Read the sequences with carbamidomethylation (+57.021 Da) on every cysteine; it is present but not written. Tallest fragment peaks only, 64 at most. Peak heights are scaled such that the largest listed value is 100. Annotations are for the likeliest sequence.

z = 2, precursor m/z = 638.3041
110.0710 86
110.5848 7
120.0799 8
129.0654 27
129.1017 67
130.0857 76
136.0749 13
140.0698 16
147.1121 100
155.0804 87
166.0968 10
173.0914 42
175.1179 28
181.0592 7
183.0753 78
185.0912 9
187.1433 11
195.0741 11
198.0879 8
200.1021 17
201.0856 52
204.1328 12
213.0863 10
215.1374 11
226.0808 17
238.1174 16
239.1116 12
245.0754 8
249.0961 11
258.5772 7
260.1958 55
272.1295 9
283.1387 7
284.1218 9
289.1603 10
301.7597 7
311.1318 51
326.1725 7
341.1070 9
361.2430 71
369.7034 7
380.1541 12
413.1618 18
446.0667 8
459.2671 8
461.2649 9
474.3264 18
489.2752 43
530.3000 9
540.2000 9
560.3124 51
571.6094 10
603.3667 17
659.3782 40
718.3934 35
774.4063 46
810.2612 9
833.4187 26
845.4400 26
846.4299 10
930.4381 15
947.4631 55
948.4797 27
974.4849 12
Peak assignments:
147.11,y1
260.20,y2
361.24,y3
474.33,y4
603.37,y5
718.39,y6
833.42,y7
947.46,y8
201.09,b2
129.10,y1-H2O
130.09,y1-NH3
930.44,y8-NH3
183.08,b2-H2O
311.13,b3-H2O
540.20,b5-H2O
173.09,a2
187.14,int(LT-CO)
200.10,int(AQ)
215.14,int(LT)
245.08,int(DE)
Possible peptides:
* EAQNDDELTIK - 99%
PTMs: none
Molecular formula: C52H86N14O23
Monoisotopic mass: 1274.5990 Da
Mass error: -4.2 ppm
From protein: SH3 domain-containing kinase-binding protein 1 (SH3KBP1, Q96B97)
Residues: 279-289
Species: Homo sapiens
Precursor neutral mass: 1274.594 Da
Order not fixed by the main ion series: E1-A2

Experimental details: Sample organism: Homo sapiens. Ions fragmented via HCD.